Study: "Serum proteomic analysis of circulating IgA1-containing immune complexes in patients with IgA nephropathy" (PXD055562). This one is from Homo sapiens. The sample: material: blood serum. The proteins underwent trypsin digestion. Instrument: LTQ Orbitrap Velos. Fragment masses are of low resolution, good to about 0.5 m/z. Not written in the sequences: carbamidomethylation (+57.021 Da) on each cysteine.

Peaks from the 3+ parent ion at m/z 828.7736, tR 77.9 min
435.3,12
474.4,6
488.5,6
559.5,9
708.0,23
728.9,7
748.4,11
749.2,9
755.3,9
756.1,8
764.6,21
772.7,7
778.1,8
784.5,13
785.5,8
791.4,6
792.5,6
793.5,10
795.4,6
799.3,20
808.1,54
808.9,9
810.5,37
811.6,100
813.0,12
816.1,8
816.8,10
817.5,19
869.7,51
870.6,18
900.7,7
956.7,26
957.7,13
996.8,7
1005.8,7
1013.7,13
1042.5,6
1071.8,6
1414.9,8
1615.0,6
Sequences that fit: {"VTASDPLDTLGSEGALSPGGVASLLR isolated at M+1": "90%"}
Modified residues: none
Chemical formula: C106H179N29O39
Matched intensity: 47%
Observed mass: 2483.299 Da (M+1 peak)
Order not fixed by the main ion series: V1-D5, P6-L10, G11-A15, G19-V21, L24-R26
Explained peaks:
  435.3 y9²⁺
  474.4 b5
  488.5 y4
  559.5 y5
  764.6 b16²⁺
  772.7 y8
  799.3 b17-H2O²⁺
  808.1 b17²⁺
  869.7 y9
  870.6 y9 13C
  956.7 y10
  957.7 y10 13C
  996.8 y21-H2O²⁺
  1005.8 y21²⁺
  1013.7 b10
  1042.5 b23²⁺
  1414.9 b15
  1615.0 b17